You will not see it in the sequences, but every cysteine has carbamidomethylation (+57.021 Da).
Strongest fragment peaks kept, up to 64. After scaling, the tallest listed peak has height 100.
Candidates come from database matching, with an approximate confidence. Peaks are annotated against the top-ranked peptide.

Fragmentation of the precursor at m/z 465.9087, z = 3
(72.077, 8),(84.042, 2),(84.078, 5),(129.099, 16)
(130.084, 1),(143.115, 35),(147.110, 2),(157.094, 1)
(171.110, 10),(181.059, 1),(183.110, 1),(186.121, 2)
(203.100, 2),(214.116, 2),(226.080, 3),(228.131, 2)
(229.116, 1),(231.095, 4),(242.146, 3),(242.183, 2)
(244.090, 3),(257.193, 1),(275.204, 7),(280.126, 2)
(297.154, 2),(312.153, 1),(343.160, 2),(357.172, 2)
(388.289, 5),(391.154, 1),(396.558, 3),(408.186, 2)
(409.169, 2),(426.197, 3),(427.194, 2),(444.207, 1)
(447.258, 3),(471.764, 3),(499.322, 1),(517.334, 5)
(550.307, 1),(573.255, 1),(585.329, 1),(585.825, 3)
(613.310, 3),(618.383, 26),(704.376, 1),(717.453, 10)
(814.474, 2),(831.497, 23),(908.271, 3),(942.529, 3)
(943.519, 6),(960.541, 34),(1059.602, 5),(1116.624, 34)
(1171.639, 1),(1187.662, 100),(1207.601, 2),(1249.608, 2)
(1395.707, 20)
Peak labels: none
Ranking: no confident match

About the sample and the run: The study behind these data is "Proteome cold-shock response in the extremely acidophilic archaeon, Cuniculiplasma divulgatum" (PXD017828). Material from Cuniculiplasma divulgatum was analysed. Recorded for this sample: strain: S5 (JCM 30642T); material: cells; medium: modified DSMZ medium 88. enzyme=trypsin.